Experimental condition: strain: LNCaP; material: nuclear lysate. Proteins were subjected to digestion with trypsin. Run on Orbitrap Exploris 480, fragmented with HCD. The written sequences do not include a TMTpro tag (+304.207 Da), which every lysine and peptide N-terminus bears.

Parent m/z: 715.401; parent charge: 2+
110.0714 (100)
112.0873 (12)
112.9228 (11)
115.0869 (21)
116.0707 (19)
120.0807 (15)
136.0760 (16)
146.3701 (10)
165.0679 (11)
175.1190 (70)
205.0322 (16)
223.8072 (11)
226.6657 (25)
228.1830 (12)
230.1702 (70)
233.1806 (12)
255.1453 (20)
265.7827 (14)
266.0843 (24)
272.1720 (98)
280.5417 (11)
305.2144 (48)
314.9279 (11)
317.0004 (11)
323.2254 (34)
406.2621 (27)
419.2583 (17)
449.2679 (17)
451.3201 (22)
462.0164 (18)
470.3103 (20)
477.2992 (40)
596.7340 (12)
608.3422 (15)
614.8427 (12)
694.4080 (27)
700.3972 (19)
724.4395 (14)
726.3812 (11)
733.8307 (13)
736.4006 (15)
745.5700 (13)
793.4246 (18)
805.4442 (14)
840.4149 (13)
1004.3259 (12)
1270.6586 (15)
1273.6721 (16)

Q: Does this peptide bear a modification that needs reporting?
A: None.

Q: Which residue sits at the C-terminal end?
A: It is lysine (K).

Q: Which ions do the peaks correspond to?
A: 451.3201 = y1; 694.4080 = y4; 406.2621 = b1; 477.2992 = b2; 608.3422 = b3; 736.4006 = b4; 793.4246 = b5; 805.4442 = y5-17; 305.2144 = tag ion

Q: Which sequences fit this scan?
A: TAMQGEGK
Confidence in the match: 0.99

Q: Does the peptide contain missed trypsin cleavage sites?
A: None were missed.